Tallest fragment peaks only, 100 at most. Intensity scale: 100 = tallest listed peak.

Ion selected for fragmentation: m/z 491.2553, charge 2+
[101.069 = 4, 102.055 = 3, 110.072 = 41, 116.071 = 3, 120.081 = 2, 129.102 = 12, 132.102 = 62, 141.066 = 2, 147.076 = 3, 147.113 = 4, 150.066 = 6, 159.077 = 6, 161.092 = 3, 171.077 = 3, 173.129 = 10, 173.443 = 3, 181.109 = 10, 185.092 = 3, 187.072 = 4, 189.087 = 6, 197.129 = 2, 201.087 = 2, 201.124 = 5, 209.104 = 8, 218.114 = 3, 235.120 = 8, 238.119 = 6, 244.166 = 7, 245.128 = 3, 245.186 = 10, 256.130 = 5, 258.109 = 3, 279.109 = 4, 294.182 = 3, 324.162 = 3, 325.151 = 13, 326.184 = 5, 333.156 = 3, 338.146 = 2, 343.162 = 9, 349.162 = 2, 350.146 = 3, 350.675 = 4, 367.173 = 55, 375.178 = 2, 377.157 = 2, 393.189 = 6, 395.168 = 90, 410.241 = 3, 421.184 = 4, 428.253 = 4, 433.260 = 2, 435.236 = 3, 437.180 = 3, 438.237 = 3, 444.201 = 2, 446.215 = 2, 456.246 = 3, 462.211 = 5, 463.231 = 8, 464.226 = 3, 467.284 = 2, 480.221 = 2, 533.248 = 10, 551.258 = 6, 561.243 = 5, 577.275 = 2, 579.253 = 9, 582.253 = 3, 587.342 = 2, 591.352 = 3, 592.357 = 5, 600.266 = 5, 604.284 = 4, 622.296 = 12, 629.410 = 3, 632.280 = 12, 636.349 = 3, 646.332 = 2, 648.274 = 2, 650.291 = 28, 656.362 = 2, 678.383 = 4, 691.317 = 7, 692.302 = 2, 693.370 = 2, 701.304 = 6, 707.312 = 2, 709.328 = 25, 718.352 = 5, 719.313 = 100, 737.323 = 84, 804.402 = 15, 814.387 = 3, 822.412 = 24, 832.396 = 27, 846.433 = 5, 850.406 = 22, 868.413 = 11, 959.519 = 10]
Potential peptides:
1) GEAHPSASLI, 0.99
Modifications: none
Molecular formula: C42H68N12O15
Explained intensity: 72%
Taxon: Homo sapiens
Neutral mass: 980.496 Da
Order not shown by the fragments: G1-E2, P5-S6
Peak identities: 719.313 is b8-H2O, 395.168 is b4, 737.323 is b8, 132.102 is y1, 367.173 is a4, 110.072 is H immonium, 650.291 is b7, 832.396 is b9-H2O, 709.328 is a8, 822.412 is a9, 850.406 is b9, 622.296 is a7, 632.280 is b7-H2O, 181.109 is internal AH-CO, 245.186 is y2, 173.129 is internal SL-CO, 343.162 is internal PSAS, 579.253 is b6, 235.120 is internal HP, 209.104 is internal AH, 551.258 is a6, 238.119 is internal PSA-H2O, 159.077 is a2, 393.189 is internal AHPS, 561.243 is b6-H2O, 201.124 is internal SL, 256.130 is internal PSA, 187.072 is b2, 185.092 is internal PS, 102.055 is E immonium, 258.109 is b3, 456.246 is internal PSASL, 338.146 is internal EAH, 201.087 is internal EA, 587.342 is y6, 377.157 is b4-H2O

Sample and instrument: The biological source of the sample is Homo sapiens. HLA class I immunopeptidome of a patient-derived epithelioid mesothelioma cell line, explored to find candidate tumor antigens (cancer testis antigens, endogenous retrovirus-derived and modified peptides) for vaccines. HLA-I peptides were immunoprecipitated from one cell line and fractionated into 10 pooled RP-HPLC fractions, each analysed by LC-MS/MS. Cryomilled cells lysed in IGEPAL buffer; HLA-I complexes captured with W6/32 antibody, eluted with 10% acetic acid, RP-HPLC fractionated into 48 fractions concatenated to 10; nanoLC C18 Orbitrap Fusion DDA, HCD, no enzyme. The peptides were not produced by a protease digestion step. What were the spectra measured on? Orbitrap Fusion.